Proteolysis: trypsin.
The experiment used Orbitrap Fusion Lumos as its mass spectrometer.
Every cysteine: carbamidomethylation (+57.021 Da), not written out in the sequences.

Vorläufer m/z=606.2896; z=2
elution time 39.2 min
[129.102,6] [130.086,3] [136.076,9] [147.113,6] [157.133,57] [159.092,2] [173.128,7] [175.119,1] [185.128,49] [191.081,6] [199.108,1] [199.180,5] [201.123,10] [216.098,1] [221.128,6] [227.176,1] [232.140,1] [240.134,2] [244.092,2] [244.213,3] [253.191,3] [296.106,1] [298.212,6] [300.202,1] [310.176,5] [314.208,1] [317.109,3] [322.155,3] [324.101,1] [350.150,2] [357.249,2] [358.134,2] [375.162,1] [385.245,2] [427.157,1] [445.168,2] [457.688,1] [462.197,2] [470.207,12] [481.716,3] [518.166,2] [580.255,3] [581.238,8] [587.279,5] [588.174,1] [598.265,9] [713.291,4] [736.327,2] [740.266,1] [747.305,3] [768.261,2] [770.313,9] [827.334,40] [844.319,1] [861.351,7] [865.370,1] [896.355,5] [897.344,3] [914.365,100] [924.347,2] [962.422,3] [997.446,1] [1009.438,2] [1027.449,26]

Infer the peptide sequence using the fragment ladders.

Taking the precursor at m/z 606.2896 with its charge of 2+, we get a neutral mass of 1210.565 Da.

Reading the y ions from the C-terminus, with water plus a proton (19.018) as the start:
y1 147.113: +128.095 = K
y2 310.176: +163.063 = Y
y3 470.207: +160.031 = C(+57.02)
y4 598.265: +128.058 = Q
y5 713.291: +115.026 = D
y6 770.313: +57.022 = G
y7 827.334: +57.021 = G
y8 914.365: +87.031 = S
y9 1027.449: +113.084 = L/I
Subtract the last y ion from the whole peptide (MH+): 184.12 = possibly A + L/I

Series: b; read from: N-terminus; start: a proton (1.007):
b2 185.128: +184.121 = possibly A + L/I
b3 298.212: +113.084 = L/I
b4 385.245: +87.033 = S

These steps get as far as [184.121 Da]LSGGDQCYK, leaving the gaps open. Read L as L or I.

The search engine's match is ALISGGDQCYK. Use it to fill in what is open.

AL weighs 184.121, for the gap of 184.121.
The peptide's calculated mass is 1210.565 Da.

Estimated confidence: 0.99
Peak identities:
914.365: y8
157.133: a2
185.128: b2
827.334: y7
1027.449: y9
470.207: y3
201.123: int. IS
598.265: y4
770.313: y6
136.076: Imm-Y
581.238: y4-17
173.128: int. IS-28
147.113: y1
298.212: b3
129.102: y1-18
310.176: y2
199.180: int. LI-28
896.355: y8-18
713.291: y5
130.086: y1-17
317.109: int. SGGD
580.255: y4-18
897.344: y8-17
357.249: a4
385.245: b4
1009.438: y9-18
244.092: int. DQ
358.134: int. GGDQ
324.101: int. CY
216.098: int. DQ-28
227.176: int. LI
457.688: y8(2+)
296.106: int. CY-28
314.208: int. LIS